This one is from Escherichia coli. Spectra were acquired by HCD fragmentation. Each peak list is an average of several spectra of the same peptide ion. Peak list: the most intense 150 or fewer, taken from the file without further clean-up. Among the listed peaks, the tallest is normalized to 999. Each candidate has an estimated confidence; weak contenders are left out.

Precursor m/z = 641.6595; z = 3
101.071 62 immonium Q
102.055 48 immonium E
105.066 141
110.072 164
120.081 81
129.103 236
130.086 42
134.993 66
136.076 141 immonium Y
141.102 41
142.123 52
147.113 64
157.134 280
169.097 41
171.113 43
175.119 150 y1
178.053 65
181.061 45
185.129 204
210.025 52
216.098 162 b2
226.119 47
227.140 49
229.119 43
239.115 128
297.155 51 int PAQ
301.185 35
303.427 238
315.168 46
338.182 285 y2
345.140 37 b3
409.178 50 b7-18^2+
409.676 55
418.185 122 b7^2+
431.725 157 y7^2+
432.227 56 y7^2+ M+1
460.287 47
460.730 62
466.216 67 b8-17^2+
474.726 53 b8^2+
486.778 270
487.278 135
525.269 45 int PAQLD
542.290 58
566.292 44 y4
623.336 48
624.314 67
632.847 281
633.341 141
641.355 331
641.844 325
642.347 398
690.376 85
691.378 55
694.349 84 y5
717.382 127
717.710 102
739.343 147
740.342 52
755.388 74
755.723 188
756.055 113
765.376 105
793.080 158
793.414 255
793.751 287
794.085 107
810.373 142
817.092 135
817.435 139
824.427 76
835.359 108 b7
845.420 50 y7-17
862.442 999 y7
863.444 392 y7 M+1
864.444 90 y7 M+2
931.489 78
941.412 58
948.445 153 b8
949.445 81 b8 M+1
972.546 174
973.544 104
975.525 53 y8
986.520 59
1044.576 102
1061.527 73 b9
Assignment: SQENKTM(ox)LLPAQLDYR, probability 99%
Calculated mass: 1921.9568 Da
Share of listed intensity explained: 33%